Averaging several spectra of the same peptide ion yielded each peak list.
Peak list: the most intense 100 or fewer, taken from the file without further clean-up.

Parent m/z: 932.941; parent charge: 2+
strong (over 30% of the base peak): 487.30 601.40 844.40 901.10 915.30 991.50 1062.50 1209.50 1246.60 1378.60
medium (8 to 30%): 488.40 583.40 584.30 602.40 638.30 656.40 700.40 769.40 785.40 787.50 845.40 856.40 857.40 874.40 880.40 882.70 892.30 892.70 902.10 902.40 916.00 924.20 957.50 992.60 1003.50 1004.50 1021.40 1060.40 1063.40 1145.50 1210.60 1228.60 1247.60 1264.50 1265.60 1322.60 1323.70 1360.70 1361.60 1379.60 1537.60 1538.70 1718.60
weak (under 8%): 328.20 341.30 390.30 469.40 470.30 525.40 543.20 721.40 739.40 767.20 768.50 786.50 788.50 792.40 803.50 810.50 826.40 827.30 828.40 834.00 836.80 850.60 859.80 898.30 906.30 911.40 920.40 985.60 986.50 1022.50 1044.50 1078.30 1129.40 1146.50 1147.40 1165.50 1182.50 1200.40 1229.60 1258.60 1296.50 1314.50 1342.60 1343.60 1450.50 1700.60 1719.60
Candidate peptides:
1. TPESQLM(+15.99)AFGSVNPNEK (near certain, 99%)
Modified residues: oxidation on M7; Formula: C79H125N21O29S; Matched intensity: 68%; Bond coverage: 14 of 16; Source protein: Putative glycine dehydrogenase (decarboxylating), mitochondrial (gcv2, Q09785); Position in protein: 101-117; Protein's organism: Schizosaccharomyces pombe; Order taken from the database: S4-Q5, N15-E16
Peak assignments: 844.40 y8, 487.30 y4, 601.40 y5, 991.50 y9, 1062.50 y10, 1378.60 b13, 1209.50 y11, 1246.60 b12-18, 1322.60 y12, 1003.50 b9-18, 787.50 y7, 1264.50 b12, 845.40 y8+i, 1021.40 b9, 1537.60 y14, 1379.60 b13+i, 785.40 b7-18, 992.60 y9+i, 1063.40 y10+i, 700.40 y6, 856.40 b8-18, 1210.60 y11+i, 584.30 y5-17, 874.40 b8, 882.70 y16(2+), 1060.40 b10-18, 1247.60 b12-18+i, 1323.70 y12+i, 1004.50 b9-18+i, 638.30 b6-18, 924.20 precursor-18(2+), 1538.70 y14+i, 769.40 y7-18 or y14(2+), 488.40 y4+i, 602.40 y5+i, 1265.60 b12+i, 857.40 b8-18+i, 656.40 b6, 1718.60 b16, 1022.50 b9+i, 786.50 b7-18+i, 826.40 y8-18, 788.50 y7+i, 543.20 b5, 470.30 y4-17, 834.00 y15(2+), 390.30 y3, 1719.60 b16+i, 1165.50 b11, 1044.50 y10-18, 328.20 b3

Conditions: In terms of species, the sample is from Schizosaccharomyces pombe. Precursor fragmentation: CID. Expect fragment mass errors of up to 0.5 m/z.